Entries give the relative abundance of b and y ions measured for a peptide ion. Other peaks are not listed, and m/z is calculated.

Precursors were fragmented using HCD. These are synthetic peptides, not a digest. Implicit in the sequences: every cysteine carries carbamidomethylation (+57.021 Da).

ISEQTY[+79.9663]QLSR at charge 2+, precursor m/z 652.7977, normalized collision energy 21
(175.119,14%)(y1) (201.123,18%)(b2) (262.151,32%)(y2) (330.166,11%)(b3) (375.235,15%)(y3) (424.189,6%)(y6++) (458.225,25%)(b4) (488.218,32%)(y7++) (503.294,23%)(y4) (552.740,100%)(y8++)
(559.272,11%)(b5) (596.256,93%)(y9++) (746.323,42%)(y5) (802.302,7%)(b6) (847.371,65%)(y6) (930.360,8%)(b7) (975.430,21%)(y7) (1043.444,12%)(b8) (1104.472,16%)(y8) (1130.477,5%)(b9)
(1191.504,17%)(y9)

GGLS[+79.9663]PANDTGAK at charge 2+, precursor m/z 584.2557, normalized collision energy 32
(147.113,41%)(y1) (218.150,11%)(y2) (228.134,5%)(b3) (275.171,11%)(y3) (376.219,34%)(y4) (387.193,25%)(y8++) (491.246,13%)(y5) (605.289,43%)(y6) (676.326,49%)(y7) (773.379,100%)(y8)

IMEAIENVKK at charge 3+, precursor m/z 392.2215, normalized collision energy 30
(147.113,39%)(y1) (245.132,24%)(b2) (275.208,44%)(y2) (365.727,22%)(y6++) (374.174,10%)(b3) (374.276,16%)(y3) (401.245,14%)(y7++) (445.212,6%)(b4) (465.766,5%)(y8++) (488.319,42%)(y4)
(531.287,13%)(y9++) (617.362,100%)(y5) (730.446,56%)(y6) (801.483,98%)(y7) (930.525,34%)(y8)

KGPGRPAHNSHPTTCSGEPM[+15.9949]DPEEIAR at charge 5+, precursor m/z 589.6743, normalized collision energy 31
(175.119,6%)(y1) (186.124,2%)(b2) (246.156,6%)(y2) (357.693,48%)(y6++) (359.240,10%)(y3) (415.206,4%)(y7++) (446.566,2%)(b13+++) (480.248,3%)(b14+++) (488.283,24%)(y4) (533.592,7%)(b15+++)
(537.250,46%)(y9++) (562.602,8%)(b16+++) (570.294,26%)(b11++) (581.609,18%)(b17+++) (617.325,23%)(y5) (618.821,2%)(b12++) (624.624,60%)(b18+++) (656.975,5%)(b19+++) (669.345,4%)(b13++) (714.378,100%)(y6)
(719.869,3%)(b14++) (744.329,3%)(b21+++) (799.884,5%)(b15++) (829.405,32%)(y7) (843.400,4%)(b16++) (871.911,21%)(b17++) (936.432,27%)(b18++) (976.440,5%)(y8) (1073.493,3%)(y9) (1139.582,4%)(b11)

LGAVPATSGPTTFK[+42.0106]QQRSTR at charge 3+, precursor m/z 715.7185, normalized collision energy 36
(171.113,23%)(b2) (175.119,3%)(y1) (242.150,30%)(b3) (341.218,2%)(b4) (363.199,2%)(y3) (696.373,5%)(y11++) (724.884,8%)(y12++) (768.400,10%)(y13++) (818.924,16%)(y14++) (854.442,15%)(y15++)
(902.969,100%)(y16++) (952.510,2%)(b11) (1016.532,3%)(y19++)

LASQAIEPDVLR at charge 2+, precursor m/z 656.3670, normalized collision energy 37
(175.119,21%)(y1) (185.128,35%)(b2) (272.160,5%)(b3) (288.203,7%)(y2) (387.271,44%)(y3) (400.219,5%)(b4) (471.256,7%)(b5) (502.298,4%)(y4) (599.351,100%)(y5) (728.394,51%)(y6)
(841.478,58%)(y7) (912.515,68%)(y8) (1024.531,3%)(b10) (1040.573,7%)(y9) (1127.605,16%)(y10) (1198.643,4%)(y11)

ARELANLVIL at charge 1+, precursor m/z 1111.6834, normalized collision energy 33
(228.146,29%)(b2) (357.188,33%)(b3) (541.309,42%)(b5) (655.352,88%)(b6) (768.436,54%)(b7) (867.505,100%)(b8) (980.589,88%)(b9)

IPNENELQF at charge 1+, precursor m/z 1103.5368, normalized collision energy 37
(166.086,8%)(y1) (211.144,48%)(b2) (294.145,17%)(y2) (325.187,44%)(b3) (407.229,2%)(y3) (454.230,49%)(b4) (568.273,44%)(b5) (697.315,100%)(b6) (810.399,7%)(b7) (990.453,2%)(y8)

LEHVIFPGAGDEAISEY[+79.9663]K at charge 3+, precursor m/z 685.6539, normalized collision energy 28
(147.113,6%)(y1) (240.134,4%)(b4++) (380.193,6%)(b3) (390.142,24%)(y2) (447.248,3%)(b8++) (479.261,15%)(b4) (482.766,6%)(b9++) (519.185,12%)(y3) (568.790,5%)(b11++) (592.345,25%)(b5)
(606.217,100%)(y4) (633.312,12%)(b12++) (658.774,19%)(y12++) (668.830,7%)(b13++) (719.301,48%)(y5) (739.414,54%)(b6) (790.338,33%)(y6) (893.488,11%)(b8) (919.381,12%)(y7) (964.525,5%)(b9)
(1034.408,6%)(y8) (1091.429,14%)(y9) (1219.488,7%)(y11)

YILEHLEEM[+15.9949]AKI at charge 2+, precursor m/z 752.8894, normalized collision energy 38
(132.102,4%)(y1) (260.197,40%)(y2) (277.155,100%)(b2) (331.234,8%)(y3) (390.239,11%)(b3) (478.269,9%)(y4) (493.752,7%)(y8++) (519.281,7%)(b4) (607.312,7%)(y5) (614.816,4%)(y10++)
(736.355,17%)(y6) (769.424,25%)(b6) (849.439,13%)(y7) (898.467,27%)(b7) (986.498,10%)(y8) (1027.510,25%)(b8) (1115.540,7%)(y9) (1174.545,8%)(b9) (1228.624,4%)(y10)